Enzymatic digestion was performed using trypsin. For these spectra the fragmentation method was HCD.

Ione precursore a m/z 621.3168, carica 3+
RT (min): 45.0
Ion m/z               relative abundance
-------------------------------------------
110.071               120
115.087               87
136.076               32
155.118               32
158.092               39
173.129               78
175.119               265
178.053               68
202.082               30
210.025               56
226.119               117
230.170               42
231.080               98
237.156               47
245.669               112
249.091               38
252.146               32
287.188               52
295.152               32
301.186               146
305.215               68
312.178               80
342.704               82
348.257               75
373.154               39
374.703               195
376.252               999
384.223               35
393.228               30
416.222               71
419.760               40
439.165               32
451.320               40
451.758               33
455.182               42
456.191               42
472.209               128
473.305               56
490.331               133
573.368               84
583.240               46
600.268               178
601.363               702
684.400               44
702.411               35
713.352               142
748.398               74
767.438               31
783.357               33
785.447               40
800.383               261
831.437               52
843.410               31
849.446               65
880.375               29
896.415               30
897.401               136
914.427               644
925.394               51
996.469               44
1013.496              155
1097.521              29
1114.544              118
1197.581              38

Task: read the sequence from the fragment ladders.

The precursor's neutral mass is 1860.929 Da, given m/z 621.3168 and charge 3+.

y ladder as read from the C-terminus, with water plus a proton (19.018) as the base:
y1 175.119: +156.101 = R
y2 312.178: +137.059 = H
y3 472.209: +160.031 = C(+57.02)
y4 600.268: +128.059 = Q
y5 713.352: +113.084 = L/I
y6 800.383: +87.031 = S
y7 914.427: +114.044 = N
y8 1013.496: +99.069 = V
y9 1114.544: +101.048 = T
Spacing between the final y ion and MH+: 747.39 = a gap that this step does not resolve

The b series is read from the N-terminus and starts from a proton (1.007):
b1 376.252: +375.245 = A with the terminal +304.21
b2 473.305: +97.053 = P
b3 601.363: +128.058 = Q
b4 748.398: +147.035 = M(+15.99)
b5 849.446: +101.048 = T

matched_peptide = [TMTpro]-APQM[Oxidation]TVNSLQC[Carbamidomethyl]HR; calculated_mass = 1860.926 Da. The steps do not tell L from I, so the letters chosen there are not shown by the ladders.

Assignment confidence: very strong
Ion assignments:
175.12  y1
312.18  y2
472.21  y3
600.27  y4
713.35  y5
800.38  y6
914.43  y7
1013.50  y8
1114.54  y9
376.25  b1
473.31  b2
601.36  b3
748.40  b4
849.45  b5
158.09  y1-NH3
295.15  y2-NH3
455.18  y3-NH3
583.24  y4-NH3
783.36  y6-NH3
896.42  y7-H2O
897.40  y7-NH3
996.47  y8-NH3
1097.52  y9-NH3
1197.58  y10-CH4SO
684.40  b4-CH4SO
785.45  b5-CH4SO
831.44  b5-H2O
348.26  a1
573.37  a3
202.08  int NS
226.12  int PQ
231.08  int M[Oxidation]T-H2O
249.09  int M[Oxidation]T
373.15  int PQM[Oxidation]
110.07  Imm-H
305.22  tag ion